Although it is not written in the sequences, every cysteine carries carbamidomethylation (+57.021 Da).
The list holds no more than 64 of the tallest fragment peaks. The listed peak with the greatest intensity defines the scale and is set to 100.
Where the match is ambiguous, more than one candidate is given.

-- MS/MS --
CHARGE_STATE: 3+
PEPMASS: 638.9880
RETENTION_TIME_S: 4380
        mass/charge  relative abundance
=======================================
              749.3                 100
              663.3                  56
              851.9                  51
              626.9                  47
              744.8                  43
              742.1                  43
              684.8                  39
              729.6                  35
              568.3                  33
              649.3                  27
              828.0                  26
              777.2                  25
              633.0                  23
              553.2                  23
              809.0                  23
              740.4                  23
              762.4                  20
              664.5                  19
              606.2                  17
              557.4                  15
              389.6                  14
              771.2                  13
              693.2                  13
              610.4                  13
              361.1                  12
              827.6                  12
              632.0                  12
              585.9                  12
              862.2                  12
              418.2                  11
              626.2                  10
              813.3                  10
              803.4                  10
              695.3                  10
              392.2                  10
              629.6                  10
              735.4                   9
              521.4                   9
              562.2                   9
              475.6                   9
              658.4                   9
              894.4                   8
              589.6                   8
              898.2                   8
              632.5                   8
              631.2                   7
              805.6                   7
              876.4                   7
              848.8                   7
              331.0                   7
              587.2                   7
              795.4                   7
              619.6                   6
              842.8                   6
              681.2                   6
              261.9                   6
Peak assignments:
361.1  y3+ +VSR
418.2  y4+ +G
629.6  y12++
744.8  y14++ +CA
795.4  y15++ +T
851.9  y16++ +I
568.3  y16+++
587.2  b5+
658.4  b6+ +A
649.3  b12++
684.8  b13++ +A
749.3  b14++ +E
827.6  b16++ +GV
842.8  y16-H2O++
740.4  b14-H2O++
633.0  p-H2O+++
Top hit: IVITCAGDHGICAEGVSR (0.99)
PTMs: only the fixed ones | Error: +17.4 ppm | Intensity explained: 40% | Bonds covered: 10 of 17 | Protein: Nicotinate-nucleotide--dimethylbenzimidazole phosphoribosyltransferase (cobT, S7TSP1) | Species: Desulfococcus multivorans | Precursor neutral mass: 1913.942 Da | Order not fixed by the main ion series: I1-V2, G7-C12, S17-R18

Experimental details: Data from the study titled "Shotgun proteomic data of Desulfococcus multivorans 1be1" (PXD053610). This one is from Desulfococcus multivorans DSM 2059. Proteogenomic study of how Desulfobacteraceae sulfate-reducing bacteria achieve nutritional versatility. Desulfococcus multivorans 1be1 was grown on many single substrates (17 conditions), and whole-cell soluble proteomes from three biological replicates per substrate were profiled by shotgun LC-MS/MS to find substrate-specific and constitutive proteins. The sample: strain: 1be1 (DSM 2059); material: cells; extract: whole-cell lysate, tryptic digest (soluble proteins, shotgun). The digestion used trypsin. Mass spectrometer used: Bruker Daltonics amaZon series. Low-resolution MS/MS; allow 0.5 m/z on fragment masses.